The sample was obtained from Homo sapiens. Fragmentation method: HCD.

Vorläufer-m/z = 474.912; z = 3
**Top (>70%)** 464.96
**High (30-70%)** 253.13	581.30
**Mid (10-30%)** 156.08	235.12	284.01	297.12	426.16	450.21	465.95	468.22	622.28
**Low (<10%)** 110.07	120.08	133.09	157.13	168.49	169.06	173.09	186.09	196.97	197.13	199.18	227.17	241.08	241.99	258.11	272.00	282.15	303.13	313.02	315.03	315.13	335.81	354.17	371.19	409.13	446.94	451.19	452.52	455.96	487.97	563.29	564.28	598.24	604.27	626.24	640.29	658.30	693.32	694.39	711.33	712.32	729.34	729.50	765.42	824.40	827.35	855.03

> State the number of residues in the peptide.
Residue count: 13.

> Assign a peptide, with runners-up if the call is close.
EGQELTALLNTPH, probability 99%

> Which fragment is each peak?
253.13 y(2); 581.30 y(5); 235.12 y(2)-H2O; 468.22 y(4); 156.08 y(1); 297.12 b(3)-H2O; 426.16 b(4)-H2O; 450.21 y(4)-H2O; 640.29 b(6)-H2O; 451.19 y(4)-NH3; 694.39 y(6); 711.33 b(7)-H2O; 729.34 b(7); 563.29 y(5)-H2O; 315.13 b(3); 110.07 immonium H; 354.17 y(3); 199.18 int. LL-CO; 564.28 y(5)-NH3; 765.42 y(7); 186.09 int. GQ; 258.11 int. QE; 658.30 b(6); 169.06 b(2)-H2O; 824.40 b(8)-H2O; 712.32 b(7)-NH3; 371.19 int. QEL; 173.09 int. TA; 227.17 int. LL; 282.15 y(5)-H2O^2